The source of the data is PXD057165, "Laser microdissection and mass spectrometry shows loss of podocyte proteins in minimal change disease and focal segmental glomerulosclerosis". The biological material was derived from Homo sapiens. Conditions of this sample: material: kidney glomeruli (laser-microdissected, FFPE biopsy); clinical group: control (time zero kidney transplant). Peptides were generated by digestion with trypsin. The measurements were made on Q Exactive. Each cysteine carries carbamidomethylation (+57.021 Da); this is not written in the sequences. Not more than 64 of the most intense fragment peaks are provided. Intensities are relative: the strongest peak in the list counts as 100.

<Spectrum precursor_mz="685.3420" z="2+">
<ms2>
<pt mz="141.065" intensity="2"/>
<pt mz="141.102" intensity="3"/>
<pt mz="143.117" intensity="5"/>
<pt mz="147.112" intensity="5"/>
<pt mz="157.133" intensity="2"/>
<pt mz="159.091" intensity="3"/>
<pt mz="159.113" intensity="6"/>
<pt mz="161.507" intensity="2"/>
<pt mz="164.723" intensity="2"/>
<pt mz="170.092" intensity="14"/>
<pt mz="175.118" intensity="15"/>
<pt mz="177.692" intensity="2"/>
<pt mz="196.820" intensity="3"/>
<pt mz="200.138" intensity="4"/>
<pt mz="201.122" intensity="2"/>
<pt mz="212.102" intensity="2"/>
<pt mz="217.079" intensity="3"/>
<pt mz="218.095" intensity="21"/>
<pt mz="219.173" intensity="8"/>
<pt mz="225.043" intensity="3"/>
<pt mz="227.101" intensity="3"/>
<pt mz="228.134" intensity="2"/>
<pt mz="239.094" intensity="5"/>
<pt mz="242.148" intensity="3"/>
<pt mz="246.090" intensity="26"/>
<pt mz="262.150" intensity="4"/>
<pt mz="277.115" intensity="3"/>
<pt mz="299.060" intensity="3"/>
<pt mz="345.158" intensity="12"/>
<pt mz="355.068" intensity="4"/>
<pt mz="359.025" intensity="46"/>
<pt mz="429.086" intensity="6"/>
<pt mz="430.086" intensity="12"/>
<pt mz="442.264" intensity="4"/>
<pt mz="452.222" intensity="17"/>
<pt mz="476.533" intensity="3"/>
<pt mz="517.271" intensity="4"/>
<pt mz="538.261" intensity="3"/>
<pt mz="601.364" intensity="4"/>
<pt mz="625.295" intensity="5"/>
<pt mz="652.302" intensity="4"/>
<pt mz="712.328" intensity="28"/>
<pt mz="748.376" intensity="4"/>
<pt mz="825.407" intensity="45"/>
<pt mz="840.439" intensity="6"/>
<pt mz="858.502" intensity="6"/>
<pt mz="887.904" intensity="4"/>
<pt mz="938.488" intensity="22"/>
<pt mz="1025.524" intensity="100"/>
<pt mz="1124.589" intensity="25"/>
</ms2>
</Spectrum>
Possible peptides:
1. NMVSILSSFESR, probability 0.99
Modified residues: none
Molecular formula: C58H96N16O20S
Calculated monoisotopic mass: 1368.6708 Da
Precursor error: -1.0 ppm
Protein's organism: Homo sapiens
Peak labels:
y_1	175.12
internal SI	201.12
internal ES	217.08
a_2	218.10
b_2	246.09
y_2	262.15
b_3	345.16
y_4	538.26
y_5	625.30
y_6	712.33
y_7	825.41
y_8	938.49
y_9	1025.52
y_10	1124.59